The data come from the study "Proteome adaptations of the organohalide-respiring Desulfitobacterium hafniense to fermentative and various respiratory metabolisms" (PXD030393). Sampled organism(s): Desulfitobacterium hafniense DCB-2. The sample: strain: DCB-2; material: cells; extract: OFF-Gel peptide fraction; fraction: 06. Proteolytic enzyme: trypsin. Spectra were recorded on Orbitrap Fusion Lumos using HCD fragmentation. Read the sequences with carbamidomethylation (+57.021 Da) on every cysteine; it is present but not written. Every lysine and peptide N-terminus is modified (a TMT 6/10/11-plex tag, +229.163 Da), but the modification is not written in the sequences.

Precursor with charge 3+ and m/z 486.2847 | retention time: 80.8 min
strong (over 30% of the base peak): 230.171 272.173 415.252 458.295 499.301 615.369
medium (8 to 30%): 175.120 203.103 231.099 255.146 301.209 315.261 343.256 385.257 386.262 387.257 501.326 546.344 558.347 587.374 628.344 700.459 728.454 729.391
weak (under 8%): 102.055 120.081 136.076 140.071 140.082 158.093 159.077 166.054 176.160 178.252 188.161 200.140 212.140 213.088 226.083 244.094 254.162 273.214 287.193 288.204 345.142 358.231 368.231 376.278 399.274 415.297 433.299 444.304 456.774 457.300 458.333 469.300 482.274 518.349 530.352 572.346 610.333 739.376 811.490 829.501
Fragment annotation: 175.120 (y1), 272.173 (y2), 385.257 (y3), 499.301 (y4), 628.344 (y5), 729.391 (y6), 343.256 (b1), 444.304 (b2), 501.326 (b3), 558.347 (b4), 615.369 (b5), 728.454 (b6), 829.501 (b7), 158.093 (y1-17), 254.162 (y2-18), 255.146 (y2-17), 368.231 (y3-17), 482.274 (y4-17), 610.333 (y5-18), 811.490 (b7-18), 315.261 (a1), 530.352 (a4), 587.374 (a5), 700.459 (a6), 159.077 (int TG), 203.103 (int TE-28), 213.088 (int TE-18), 226.083 (int EN-18), 231.099 (int TE), 244.094 (int EN), 345.142 (int TEN), 102.055 (imm E), 230.171 (tag ion)
Proposed sequence: ITGGGLTENIPR (very high, 99%)
Molecular formula: C60[13C]4H110N17[15N]O20; Calculated monoisotopic mass: 1455.8248 Da; Precursor error: +5.1 ppm; Explained intensity: 64%; Bond coverage: 11 of 11; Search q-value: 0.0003; Source protein: Phosphoribosylformylglycinamidine cyclo-ligase (purM, B8FP03); Location: 244-255; Order not fixed by the main ion series: none